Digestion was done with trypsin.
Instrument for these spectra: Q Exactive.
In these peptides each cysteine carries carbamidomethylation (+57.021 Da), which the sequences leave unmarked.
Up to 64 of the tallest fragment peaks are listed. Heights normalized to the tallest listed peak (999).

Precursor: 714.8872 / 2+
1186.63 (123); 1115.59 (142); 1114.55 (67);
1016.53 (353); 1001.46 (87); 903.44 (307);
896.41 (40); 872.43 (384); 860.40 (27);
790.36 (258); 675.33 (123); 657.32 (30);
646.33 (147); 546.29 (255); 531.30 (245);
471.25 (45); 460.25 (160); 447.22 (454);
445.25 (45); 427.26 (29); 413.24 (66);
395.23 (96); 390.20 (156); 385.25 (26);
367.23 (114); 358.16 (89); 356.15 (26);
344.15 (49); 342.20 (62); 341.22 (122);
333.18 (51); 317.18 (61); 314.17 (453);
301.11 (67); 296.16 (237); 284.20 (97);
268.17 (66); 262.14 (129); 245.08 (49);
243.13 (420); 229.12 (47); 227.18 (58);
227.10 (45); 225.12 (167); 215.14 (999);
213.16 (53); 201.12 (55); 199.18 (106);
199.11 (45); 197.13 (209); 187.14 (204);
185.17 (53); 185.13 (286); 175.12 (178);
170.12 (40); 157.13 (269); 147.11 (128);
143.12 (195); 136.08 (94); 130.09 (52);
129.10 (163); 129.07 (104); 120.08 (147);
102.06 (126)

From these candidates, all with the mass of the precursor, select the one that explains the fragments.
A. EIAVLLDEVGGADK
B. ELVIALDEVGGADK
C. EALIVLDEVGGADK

EIAVLLDEVGGADK (A). How many b and y ions match? 15 for A, 12 for B and 12 for C.

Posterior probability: 99%
Annotated peaks: a1+ at 102.06, internal GA at 129.07, y1-H2O+ at 129.10, y1-NH3+ at 130.09, y1+ at 147.11, internal IA-CO at 157.13, internal IA at 185.13, internal VL-CO at 185.17, internal LL-CO at 199.18, internal LD-CO at 201.12, internal VL at 213.16, a2+ at 215.14, b2-H2O+ at 225.12, internal LL at 227.18, internal LD at 229.12, b2+ at 243.13, internal DE at 245.08, y2+ at 262.14, internal IAV at 284.20, b3-H2O+ at 296.16, internal GGAD at 301.11, b3+ at 314.17, y3+ at 333.18, internal LLD at 342.20, internal DEV at 344.15, internal LDE at 358.16, a4+ at 385.25, y4+ at 390.20, b4-H2O+ at 395.23, b4+ at 413.24, y5+ at 447.22, internal LLDE at 471.25, y6+ at 546.29, y7-H2O+ at 657.32, y7+ at 675.33, y8+ at 790.36, y9+ at 903.44, y10+ at 1016.53, y11+ at 1115.59, y12+ at 1186.63